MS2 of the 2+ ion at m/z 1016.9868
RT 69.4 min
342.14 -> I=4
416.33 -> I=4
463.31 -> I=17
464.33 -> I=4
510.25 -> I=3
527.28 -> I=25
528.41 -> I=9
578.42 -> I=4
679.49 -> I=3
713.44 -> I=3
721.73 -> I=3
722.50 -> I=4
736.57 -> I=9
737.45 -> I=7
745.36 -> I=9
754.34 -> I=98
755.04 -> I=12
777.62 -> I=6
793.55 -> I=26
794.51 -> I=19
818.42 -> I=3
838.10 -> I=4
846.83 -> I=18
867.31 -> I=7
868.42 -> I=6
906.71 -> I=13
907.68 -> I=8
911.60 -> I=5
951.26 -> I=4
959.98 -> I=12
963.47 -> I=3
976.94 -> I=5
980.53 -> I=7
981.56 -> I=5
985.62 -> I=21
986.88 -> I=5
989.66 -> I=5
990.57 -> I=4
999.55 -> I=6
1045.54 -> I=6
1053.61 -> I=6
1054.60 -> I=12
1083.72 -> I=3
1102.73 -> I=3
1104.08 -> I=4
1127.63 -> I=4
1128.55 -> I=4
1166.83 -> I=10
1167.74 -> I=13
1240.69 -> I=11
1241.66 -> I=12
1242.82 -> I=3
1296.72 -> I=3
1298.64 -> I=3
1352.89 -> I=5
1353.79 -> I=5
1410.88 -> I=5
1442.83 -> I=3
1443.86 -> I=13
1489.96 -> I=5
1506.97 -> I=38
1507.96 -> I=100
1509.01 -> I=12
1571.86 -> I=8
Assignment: DPEGQPGGELM(ox)LGGTDSK(tmt) (confidence 99%)
Modifications: oxidation on M11 and a TMT 6/10/11-plex tag on K18; Molecular formula: C81[13C]4H138N21[15N]O33S; Monoisotopic mass: 2031.9622 Da; Precursor mass error: -1.5 ppm; Intensity explained: 49%; Bond coverage: 11 of 17; Observed mass: 2031.959 Da; Residues whose order the peaks leave open: D1-E3, G4-Q5, P6-G7, G8-E9, S17-K18
Assigned peaks:
b3: 342.14
y2: 463.31
y2 13C: 464.33
b5-NH3: 510.25
b5: 527.28
b5 13C: 528.41
y3: 578.42
y4: 679.49
y5: 736.57
y13^2: 754.34
y6: 793.55
y15^2: 846.83
b9: 867.31
y7: 906.71
y7 13C: 907.68
b10-NH3: 963.47
b10: 980.53
b10 13C: 981.56
y8: 1053.61
b11: 1127.63
y9: 1166.83
b12: 1240.69
y11: 1352.89
y13-NH3: 1489.96
y13: 1506.97

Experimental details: The sample originates from Mus musculus. Experimental condition: strain: RAW 264.7; material: macrophage cells; extract: streptavidin enrichment of probe-crosslinked proteins. Enzyme used for proteolysis: trypsin. Method used for fragmentation: CID. Fragment masses are of low resolution, good to about 0.5 m/z.